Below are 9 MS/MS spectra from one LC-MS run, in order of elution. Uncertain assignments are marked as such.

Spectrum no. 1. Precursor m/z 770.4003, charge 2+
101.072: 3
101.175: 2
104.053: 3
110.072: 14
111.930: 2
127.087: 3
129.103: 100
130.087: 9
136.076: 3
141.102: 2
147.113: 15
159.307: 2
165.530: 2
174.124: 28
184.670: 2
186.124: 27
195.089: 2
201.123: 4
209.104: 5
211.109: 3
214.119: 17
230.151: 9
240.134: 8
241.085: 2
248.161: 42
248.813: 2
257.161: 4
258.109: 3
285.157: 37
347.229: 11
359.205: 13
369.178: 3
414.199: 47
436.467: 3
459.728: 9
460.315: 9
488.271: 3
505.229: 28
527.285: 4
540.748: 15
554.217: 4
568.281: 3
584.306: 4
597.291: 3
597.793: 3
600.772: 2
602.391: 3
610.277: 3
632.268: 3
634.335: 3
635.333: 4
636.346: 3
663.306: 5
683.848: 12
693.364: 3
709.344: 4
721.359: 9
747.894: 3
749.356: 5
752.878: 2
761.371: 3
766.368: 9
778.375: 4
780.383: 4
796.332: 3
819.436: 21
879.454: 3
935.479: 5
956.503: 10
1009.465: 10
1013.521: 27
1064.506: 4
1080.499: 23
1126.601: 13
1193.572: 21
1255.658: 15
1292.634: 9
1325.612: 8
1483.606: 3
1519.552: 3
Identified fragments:
- y1, 147.11
- y2, 248.16
- y3, 347.23
- y4, 460.32
- y6, 602.39
- y8, 819.44
- y9, 956.50
- y10, 1013.52
- y11, 1126.60
- y12, 1255.66
- b2, 285.16
- b3, 414.20
- b4, 527.29
- b5, 584.31
- b6, 721.36
- b7, 778.38
- b9, 1009.47
- b9++, 505.23
- b10, 1080.50
- b10++, 540.75
- b11, 1193.57
- b11++, 597.29
- b12, 1292.63
- y1-NH3, 130.09
- y2-H2O, 230.15
- y13-NH3++, 683.85
- b7-NH3, 761.37
- a1, 129.10
- a2, 257.16
- a6, 693.36
- GH internal, 195.09
- VT internal, 201.12
- QE internal, 258.11
- imm Q, 101.07
- imm H, 110.07
- b11++ 13C, 597.79
Assignment: [+57.0215]-VQELGHGC[+57.0215]AALVTK - leaning

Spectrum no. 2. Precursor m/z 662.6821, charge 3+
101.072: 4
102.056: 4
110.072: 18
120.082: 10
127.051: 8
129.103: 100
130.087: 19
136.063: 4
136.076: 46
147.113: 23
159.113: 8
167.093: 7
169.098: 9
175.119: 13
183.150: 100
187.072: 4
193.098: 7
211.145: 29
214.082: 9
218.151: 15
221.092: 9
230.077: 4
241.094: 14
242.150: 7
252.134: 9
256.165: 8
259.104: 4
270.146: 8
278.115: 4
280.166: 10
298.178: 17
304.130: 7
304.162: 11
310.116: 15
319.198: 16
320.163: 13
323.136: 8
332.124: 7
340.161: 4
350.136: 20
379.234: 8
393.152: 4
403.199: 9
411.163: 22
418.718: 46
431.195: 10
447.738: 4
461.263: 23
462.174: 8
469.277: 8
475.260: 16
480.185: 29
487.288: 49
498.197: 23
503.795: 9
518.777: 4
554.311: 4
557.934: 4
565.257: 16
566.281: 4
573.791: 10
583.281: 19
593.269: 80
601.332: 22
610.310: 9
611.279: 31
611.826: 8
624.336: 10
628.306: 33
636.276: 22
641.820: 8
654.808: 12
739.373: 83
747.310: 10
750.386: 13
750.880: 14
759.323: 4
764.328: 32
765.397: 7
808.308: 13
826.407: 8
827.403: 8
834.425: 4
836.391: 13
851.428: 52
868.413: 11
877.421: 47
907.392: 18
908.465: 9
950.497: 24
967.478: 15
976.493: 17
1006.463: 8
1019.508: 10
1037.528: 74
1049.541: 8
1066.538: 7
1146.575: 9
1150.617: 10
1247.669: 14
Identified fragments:
- y1, 147.11
- y2, 218.15
- y3, 319.20
- y5, 487.29
- y6, 601.33
- y8, 851.43
- y9, 950.50
- y10, 1037.53
- y11, 1150.62
- y12, 1247.67
- y12++, 624.34
- b2, 310.12
- b3, 411.16
- b4, 498.20
- b5, 611.28
- b6, 739.37
- b7++, 418.72
- b8++, 475.26
- b9++, 518.78
- b11++, 611.83
- b13++, 750.39
- b15++, 834.43
- y1-H2O, 129.10
- y1-NH3, 130.09
- y5-H2O, 469.28
- b3-H2O, 393.15
- b4-H2O, 480.19
- b5-H2O, 593.27
- a1, 167.09
- a5, 583.28
- PA internal, 169.10
- PI-CO internal, 183.15
- PI internal, 211.15
- PAT-H2O internal, 252.13
- PAT internal, 270.15
- YN internal, 278.12
- PIS-H2O internal, 280.17
- PIS internal, 298.18
- imm H, 110.07
- imm Y, 136.08
Assignment: [+57.0215]-HDTSLKPISVSYNPATAK - tentative; H[+57.0215]DTSLKPISVSYNPATAK - doubtful

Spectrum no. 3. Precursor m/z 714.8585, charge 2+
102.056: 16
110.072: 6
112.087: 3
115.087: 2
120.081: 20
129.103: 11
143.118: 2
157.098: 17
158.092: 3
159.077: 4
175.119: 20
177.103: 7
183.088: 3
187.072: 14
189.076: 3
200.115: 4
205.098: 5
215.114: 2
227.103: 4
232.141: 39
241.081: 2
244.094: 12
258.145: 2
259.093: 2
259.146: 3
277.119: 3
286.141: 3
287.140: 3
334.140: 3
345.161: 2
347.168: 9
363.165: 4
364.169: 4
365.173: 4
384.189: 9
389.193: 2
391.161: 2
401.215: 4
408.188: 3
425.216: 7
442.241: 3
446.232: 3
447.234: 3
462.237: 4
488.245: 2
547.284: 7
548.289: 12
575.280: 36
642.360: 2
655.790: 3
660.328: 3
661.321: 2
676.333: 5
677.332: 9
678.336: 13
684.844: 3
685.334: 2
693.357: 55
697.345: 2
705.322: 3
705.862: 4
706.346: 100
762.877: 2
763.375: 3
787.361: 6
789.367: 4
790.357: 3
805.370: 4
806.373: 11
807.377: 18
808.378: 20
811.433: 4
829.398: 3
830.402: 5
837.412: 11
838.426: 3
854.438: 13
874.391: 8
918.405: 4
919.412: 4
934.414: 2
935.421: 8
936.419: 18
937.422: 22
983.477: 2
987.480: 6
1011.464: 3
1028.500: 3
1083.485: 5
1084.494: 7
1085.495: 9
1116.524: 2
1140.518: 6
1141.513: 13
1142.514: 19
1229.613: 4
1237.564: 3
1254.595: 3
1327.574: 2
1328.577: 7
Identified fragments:
- y1, 175.12
- y3, 401.22
- y4, 488.25
- y5, 575.28
- y7, 787.36
- y8, 874.39
- y9, 987.48
- y10, 1116.52
- y11, 1229.61
- b1, 200.12
- b3, 442.24
- b5, 642.36
- b7, 854.44
- b9, 1028.50
- b11, 1254.60
- y1-NH3, 158.09
- y2-NH3, 287.14
- y3-NH3, 384.19
- b3-NH3, 425.22
- b7-NH3, 837.41
- b8-H2O++, 462.24
- b9-NH3, 1011.46
- b11-NH3, 1237.56
- prec-H2O++, 705.86
- prec-NH3++, 706.35
- imm E, 102.06
- imm R-NH3, 112.09
Assignment: [+43.0058]-RLEISPDSSPER - fairly confident

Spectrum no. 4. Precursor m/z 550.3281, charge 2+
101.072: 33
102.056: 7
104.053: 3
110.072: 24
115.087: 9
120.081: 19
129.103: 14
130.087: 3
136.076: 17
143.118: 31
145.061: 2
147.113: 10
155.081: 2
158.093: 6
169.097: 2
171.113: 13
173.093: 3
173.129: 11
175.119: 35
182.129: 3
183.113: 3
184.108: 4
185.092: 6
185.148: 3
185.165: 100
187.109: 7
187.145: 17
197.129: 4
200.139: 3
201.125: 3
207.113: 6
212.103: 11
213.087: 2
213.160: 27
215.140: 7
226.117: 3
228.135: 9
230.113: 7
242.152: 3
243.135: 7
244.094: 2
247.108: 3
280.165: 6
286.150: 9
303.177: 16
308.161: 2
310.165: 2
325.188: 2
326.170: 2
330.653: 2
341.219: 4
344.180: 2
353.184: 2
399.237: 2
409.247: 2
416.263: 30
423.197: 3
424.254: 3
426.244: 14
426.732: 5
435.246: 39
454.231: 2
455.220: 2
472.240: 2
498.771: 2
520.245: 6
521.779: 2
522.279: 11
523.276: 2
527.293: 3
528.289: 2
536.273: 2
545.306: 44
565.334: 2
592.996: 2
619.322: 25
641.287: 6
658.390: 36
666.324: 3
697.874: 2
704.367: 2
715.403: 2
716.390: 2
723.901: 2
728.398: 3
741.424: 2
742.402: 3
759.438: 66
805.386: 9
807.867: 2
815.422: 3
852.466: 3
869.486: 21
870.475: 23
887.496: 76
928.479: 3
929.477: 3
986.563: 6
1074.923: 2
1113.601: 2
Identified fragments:
- y1, 175.12
- y2, 303.18
- y3, 416.26
- y4, 545.31
- y5, 658.39
- y6, 759.44
- y7, 887.50
- y8, 986.56
- b2, 213.16
- b3, 341.22
- y1-NH3, 158.09
- y2-NH3, 286.15
- y3-NH3, 399.24
- y4-H2O, 527.29
- y6-H2O, 741.42
- y7-H2O, 869.49
- y7-NH3, 870.48
- y7-H2O++, 435.25
- b4-H2O, 424.25
- a2, 185.17
- TL-CO internal, 187.15
- TL-H2O internal, 197.13
- VQ-CO internal, 200.14
- QT-H2O internal, 212.10
- TL internal, 215.14
- VQ internal, 228.14
- QT internal, 230.11
- IQ internal, 242.15
- LE internal, 243.14
- TLE-H2O internal, 326.17
- TLE internal, 344.18
- QTLE internal, 472.24
- imm Q, 101.07
- imm E, 102.06
Assignment: LVQTLEIQR - confident

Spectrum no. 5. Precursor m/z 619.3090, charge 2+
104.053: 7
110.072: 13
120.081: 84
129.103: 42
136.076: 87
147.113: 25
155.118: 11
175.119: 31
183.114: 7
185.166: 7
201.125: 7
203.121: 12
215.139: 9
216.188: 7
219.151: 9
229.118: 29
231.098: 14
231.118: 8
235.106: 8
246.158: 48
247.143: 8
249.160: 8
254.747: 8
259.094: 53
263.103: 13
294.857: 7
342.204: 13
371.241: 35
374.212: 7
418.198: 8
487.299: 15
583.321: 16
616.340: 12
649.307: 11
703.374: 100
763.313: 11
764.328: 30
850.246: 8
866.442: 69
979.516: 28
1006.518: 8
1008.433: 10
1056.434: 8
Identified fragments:
- y1, 175.12
- y2, 246.16
- y3, 374.21
- y4, 487.30
- y5, 616.34
- y6, 703.37
- y7, 866.44
- y8, 979.52
- b2, 259.09
- a2, 231.10
- imm Y, 136.08
Assignment: EELYSELQAR - confident

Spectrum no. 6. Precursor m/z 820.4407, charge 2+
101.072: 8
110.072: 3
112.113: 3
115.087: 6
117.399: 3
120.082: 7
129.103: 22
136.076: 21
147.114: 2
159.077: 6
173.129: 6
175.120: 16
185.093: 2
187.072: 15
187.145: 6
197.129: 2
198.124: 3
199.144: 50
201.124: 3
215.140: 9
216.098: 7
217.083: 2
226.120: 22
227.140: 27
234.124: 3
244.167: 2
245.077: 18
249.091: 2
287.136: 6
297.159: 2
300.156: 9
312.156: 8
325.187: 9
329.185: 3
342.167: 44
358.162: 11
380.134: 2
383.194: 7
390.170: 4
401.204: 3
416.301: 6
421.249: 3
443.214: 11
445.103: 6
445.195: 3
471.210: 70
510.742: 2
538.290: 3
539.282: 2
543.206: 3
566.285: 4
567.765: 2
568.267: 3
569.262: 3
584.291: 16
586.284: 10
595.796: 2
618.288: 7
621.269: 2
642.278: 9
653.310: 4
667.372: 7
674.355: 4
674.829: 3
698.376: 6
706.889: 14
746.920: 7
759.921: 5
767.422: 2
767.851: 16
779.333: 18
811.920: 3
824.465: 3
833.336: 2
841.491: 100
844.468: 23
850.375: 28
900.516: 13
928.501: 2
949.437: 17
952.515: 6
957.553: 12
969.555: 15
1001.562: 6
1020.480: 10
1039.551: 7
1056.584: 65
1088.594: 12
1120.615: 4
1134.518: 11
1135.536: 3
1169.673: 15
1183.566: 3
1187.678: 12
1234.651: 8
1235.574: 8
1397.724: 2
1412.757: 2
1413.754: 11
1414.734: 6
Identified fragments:
- y1, 175.12
- y3, 416.30
- y7, 841.49
- y7++, 421.25
- y8, 969.56
- y9, 1056.58
- y10, 1169.67
- b2, 227.14
- b3, 342.17
- b4, 471.21
- b5, 584.29
- y7-NH3, 824.47
- y9-NH3, 1039.55
- b5-H2O, 566.29
- b6-H2O, 653.31
- a2, 199.14
- a4, 443.21
- prec-NH3++, 811.92
- IS-CO internal, 173.13
- QP-CO internal, 198.12
- IS internal, 201.12
- SQ internal, 216.10
- DE-CO internal, 217.08
- QP internal, 226.12
- DE internal, 245.08
- QPA internal, 297.16
- ISQ internal, 329.19
- LDE internal, 358.16
- DEIS internal, 445.20
- PAQEL internal, 539.28
- imm Q, 101.07
Assignment: [+26.0157]-SLDEISQPAQELKR - fairly confident

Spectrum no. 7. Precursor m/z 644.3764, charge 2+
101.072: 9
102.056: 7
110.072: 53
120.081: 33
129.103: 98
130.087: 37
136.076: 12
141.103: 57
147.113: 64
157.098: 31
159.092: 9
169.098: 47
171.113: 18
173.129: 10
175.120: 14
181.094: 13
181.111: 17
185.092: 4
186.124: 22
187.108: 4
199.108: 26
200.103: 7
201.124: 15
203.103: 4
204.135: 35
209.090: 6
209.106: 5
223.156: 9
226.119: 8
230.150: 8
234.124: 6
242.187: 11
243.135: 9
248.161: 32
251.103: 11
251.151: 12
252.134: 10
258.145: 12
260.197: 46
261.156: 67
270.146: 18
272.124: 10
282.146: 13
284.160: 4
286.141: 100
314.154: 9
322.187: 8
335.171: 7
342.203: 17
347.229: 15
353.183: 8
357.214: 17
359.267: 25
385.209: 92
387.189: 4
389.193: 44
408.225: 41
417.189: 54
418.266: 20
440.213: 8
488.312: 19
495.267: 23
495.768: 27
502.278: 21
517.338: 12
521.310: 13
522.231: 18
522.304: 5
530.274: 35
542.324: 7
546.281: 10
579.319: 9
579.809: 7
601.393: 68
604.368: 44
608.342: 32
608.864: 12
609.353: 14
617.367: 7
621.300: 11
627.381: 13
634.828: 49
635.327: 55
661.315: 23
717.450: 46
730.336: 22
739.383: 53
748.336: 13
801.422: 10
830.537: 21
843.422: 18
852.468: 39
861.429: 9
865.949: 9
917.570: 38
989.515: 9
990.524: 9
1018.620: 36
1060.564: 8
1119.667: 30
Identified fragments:
- y1, 147.11
- y2, 248.16
- y3, 347.23
- y4, 418.27
- y5, 517.34
- y6, 604.37
- y7, 717.45
- y8, 830.54
- y9, 917.57
- y10, 1018.62
- y11, 1119.67
- y12++, 608.86
- b2, 169.10
- b3, 270.15
- y1-H2O, 129.10
- y1-NH3, 130.09
- y2-H2O, 230.15
- b3-H2O, 252.13
- b4-H2O, 353.18
- b5-H2O, 440.21
- a2, 141.10
- SVA internal, 258.15
- SVAV internal, 357.21
- PTTS internal, 387.19
Assignment: APTTSLISVAVTK - fairly confident

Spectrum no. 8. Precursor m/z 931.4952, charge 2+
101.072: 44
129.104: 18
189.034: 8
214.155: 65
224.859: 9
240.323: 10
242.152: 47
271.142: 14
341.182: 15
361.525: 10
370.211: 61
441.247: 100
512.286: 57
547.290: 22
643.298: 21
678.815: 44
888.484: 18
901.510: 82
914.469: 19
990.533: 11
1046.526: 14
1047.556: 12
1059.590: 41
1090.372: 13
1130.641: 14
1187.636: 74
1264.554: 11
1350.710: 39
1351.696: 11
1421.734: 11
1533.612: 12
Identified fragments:
- y9, 901.51
- y11, 1059.59
- y13, 1187.64
- y14, 1350.71
- y15, 1421.73
- b2, 242.15
- b3, 370.21
- b4, 441.25
- b5, 512.29
- a1, 101.07
- a2, 214.16
- QAA internal, 271.14
Assignment: [+57.0215]-ALQAAYGASAPSVTSAALR - tentative

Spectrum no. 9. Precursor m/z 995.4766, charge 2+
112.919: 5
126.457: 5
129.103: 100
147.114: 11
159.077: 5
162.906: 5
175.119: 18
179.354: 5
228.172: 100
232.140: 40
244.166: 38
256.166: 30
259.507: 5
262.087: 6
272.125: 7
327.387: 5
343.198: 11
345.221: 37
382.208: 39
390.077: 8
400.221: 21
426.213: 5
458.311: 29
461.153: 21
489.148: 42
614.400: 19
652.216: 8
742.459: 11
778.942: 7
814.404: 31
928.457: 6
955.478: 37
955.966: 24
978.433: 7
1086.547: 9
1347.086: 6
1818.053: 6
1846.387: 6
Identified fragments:
- y1, 175.12
- y2, 232.14
- y3, 345.22
- y4, 458.31
- y6, 614.40
- y7, 742.46
- y10, 1086.55
- b2, 256.17
- b3, 343.20
- b4, 400.22
- y9-NH3, 955.48
- b4-H2O, 382.21
- a1, 129.10
- a2, 228.17
Assignment: [+57.0215]-VVSGMVNC[+57.0215]NDDQGVLLGR - leaning

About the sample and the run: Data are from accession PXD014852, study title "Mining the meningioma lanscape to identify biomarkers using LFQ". This one is from Homo sapiens. Label-free global proteomics of surgically resected meningioma tissue and non-tumor controls (dura and arachnoid mater) from individual patients, analysed by WHO grade and radiological parameters to find prognostic markers. This deposit contains a single run from a meningioma tissue sample. Recorded for this sample: material: brain tumor tissue; clinical group: meningioma. The proteins underwent trypsin digestion. Instrument: Q Exactive; fragmentation: HCD.